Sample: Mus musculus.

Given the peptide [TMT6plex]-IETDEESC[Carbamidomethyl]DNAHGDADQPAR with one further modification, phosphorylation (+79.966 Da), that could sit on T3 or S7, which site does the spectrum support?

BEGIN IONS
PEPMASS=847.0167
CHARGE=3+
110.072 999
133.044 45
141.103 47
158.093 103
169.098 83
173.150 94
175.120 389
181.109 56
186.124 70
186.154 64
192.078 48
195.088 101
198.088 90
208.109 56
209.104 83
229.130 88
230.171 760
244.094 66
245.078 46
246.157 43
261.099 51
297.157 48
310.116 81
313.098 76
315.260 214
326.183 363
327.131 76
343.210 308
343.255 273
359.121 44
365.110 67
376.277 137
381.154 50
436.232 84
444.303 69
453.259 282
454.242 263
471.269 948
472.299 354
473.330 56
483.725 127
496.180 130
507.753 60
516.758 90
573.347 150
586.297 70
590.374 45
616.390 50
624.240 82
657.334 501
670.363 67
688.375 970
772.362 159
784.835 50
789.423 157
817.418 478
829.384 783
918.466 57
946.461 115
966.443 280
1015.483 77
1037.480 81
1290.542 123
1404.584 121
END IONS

S7 accounts for b3 at 573.347, b4 at 688.375 and b5 at 817.418, which T3 cannot do. Assigned site S7: [TMT6plex]-IETDEES[Phospho]C[Carbamidomethyl]DNAHGDADQPAR.

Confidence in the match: 0.99
Assignments:
- y1, 175.120
- y2, 246.157
- y3, 343.210
- y4, 471.269
- y5, 586.297
- y6, 657.334
- y7, 772.362
- y8, 829.384
- y9, 966.443
- y9++, 483.725
- y10, 1037.480
- b1, 343.255
- b2, 472.299
- b3, 573.347
- b4, 688.375
- b5, 817.418
- b6, 946.461
- y1-NH3, 158.093
- y2-NH3, 229.130
- y3-NH3, 326.183
- y4-H2O, 453.259
- y4-NH3, 454.242
- b4-H2O, 670.363
- b7-H3PO4, 1015.483
- b9-H3PO4, 1290.542
- b10-H3PO4, 1404.584
- a1, 315.260
- a2, 444.303
- a5, 789.423
- a6, 918.466
- internal PA-CO, 141.103
- internal PA, 169.098
- internal AH-CO, 181.109
- internal HG, 195.088
- internal AH, 209.104
- internal DQ, 244.094
- internal DE, 245.078
- internal QPA, 297.157
- internal HGD, 310.116
- internal GDAD, 359.121
- internal AHGD, 381.154
- imm H, 110.072
- imm C(cam), 133.044
- intact tag, 230.171